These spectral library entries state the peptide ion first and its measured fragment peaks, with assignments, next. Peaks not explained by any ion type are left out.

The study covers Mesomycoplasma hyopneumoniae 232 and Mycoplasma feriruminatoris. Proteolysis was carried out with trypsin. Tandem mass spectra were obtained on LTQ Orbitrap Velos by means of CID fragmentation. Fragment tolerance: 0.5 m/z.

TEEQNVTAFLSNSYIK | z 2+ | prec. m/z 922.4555
423.17 3 y3+
510.33 5 y4+
585.27 5 b5-NH3+
602.37 4 b5+
624.38 9 y5+
625.45 4 y5+ M+1
683.33 8 b6-H2O+
684.35 13 b6-NH3+
685.32 4 b6-NH3+ M+1
694.35 4 y6-NH3+
701.32 16 b6+
702.40 6 b6+ M+1
711.42 44 y6+
712.41 15 y6+ M+1
784.39 4 b7-H2O+
802.38 5 b7+
824.51 34 y7+
825.57 16 y7+ M+1
855.40 10 b8-H2O+
873.41 10 b8+
874.47 4 b8+ M+1
971.55 51 y8+
972.57 28 y8+ M+1
1002.47 4 b9-H2O+
1003.59 5 b9-NH3+
1020.46 11 b9+
1021.54 5 b9+ M+1
1042.62 31 y9+
1043.59 18 y9+ M+1
1115.65 7 b10-H2O+
1126.70 3 y10-NH3+
1133.58 10 b10+
1134.52 6 b10+ M+1
1143.68 100 y10+
1144.67 55 y10+ M+1
1242.74 12 y11+
1243.80 7 y11+ M+1
1356.76 9 y12+
1357.80 9 y12+ M+1
1697.93 4 b15+
1698.96 3 b15+ M+1
Confidence: 99%